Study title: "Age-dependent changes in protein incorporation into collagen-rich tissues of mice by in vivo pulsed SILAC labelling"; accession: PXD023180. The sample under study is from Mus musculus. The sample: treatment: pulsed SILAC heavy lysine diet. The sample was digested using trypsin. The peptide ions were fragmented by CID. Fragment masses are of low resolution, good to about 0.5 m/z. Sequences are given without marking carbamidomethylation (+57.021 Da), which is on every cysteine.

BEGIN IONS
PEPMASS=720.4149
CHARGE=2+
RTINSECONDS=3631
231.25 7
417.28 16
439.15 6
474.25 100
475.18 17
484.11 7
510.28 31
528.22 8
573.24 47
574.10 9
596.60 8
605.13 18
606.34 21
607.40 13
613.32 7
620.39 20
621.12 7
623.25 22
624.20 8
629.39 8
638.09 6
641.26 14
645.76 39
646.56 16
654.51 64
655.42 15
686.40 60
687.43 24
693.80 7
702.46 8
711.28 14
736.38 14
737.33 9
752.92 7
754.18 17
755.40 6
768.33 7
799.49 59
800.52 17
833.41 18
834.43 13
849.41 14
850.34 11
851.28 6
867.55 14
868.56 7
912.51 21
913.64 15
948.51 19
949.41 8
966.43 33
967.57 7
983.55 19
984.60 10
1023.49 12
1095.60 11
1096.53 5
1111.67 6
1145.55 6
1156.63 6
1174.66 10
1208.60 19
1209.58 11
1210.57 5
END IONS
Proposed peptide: Q(+0.98)AGAQALILVGLER
Match probability: 0.95
Mass error: +0.6 ppm | Bonds covered: 9 of 13 | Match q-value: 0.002 | Precursor neutral mass: 1438.815 Da
Ions assigned: 417.28 y3, 439.15 b5-H2O, 474.25 y4, 475.18 y4 isotope, 510.28 b6-H2O, 528.22 b6, 573.24 y5, 574.10 y5 isotope, 613.32 a7, 620.39 y12++, 623.25 b7-H2O, 641.26 b7, 686.40 y6, 687.43 y6 isotope, 711.28 precursor-H2O++, 736.38 b8-H2O, 754.18 b8, 799.49 y7, 800.52 y7 isotope, 849.41 b9-H2O, 867.55 b9, 868.56 b9 isotope, 912.51 y8, 913.64 y8 isotope, 948.51 b10-H2O, 966.43 b10, 967.57 b10 isotope, 983.55 y9, 984.60 y9 isotope, 1023.49 b11, 1111.67 y10